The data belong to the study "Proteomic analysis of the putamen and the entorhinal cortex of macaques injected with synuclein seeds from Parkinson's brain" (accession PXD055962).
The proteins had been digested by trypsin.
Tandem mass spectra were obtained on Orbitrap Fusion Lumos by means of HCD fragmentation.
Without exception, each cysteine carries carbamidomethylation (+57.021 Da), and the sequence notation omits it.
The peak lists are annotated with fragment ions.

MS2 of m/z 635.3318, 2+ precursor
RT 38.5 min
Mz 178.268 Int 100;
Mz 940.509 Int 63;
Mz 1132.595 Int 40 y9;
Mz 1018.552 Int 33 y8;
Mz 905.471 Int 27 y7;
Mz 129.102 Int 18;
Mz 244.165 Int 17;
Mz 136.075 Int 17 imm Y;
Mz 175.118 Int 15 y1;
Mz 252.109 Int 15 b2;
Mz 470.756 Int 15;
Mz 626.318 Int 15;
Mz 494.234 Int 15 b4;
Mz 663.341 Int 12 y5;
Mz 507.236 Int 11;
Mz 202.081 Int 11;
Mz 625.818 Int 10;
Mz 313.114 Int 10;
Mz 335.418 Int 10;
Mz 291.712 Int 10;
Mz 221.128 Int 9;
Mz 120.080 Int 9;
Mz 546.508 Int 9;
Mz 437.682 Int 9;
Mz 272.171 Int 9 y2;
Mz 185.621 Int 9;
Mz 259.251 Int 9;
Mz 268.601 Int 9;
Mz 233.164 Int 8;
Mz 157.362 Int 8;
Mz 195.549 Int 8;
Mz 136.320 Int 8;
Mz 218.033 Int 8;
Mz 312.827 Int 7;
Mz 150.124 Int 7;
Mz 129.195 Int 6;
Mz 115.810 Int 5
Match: HNIEIEYVPR
Reliability: high
Also possible: -
Elemental formula: C57H88N16O17
Matched intensity: 31%
Bonds covered: 7 of 9
Neutral mass: 1268.649 Da
Stretches of unproven order: E6-V8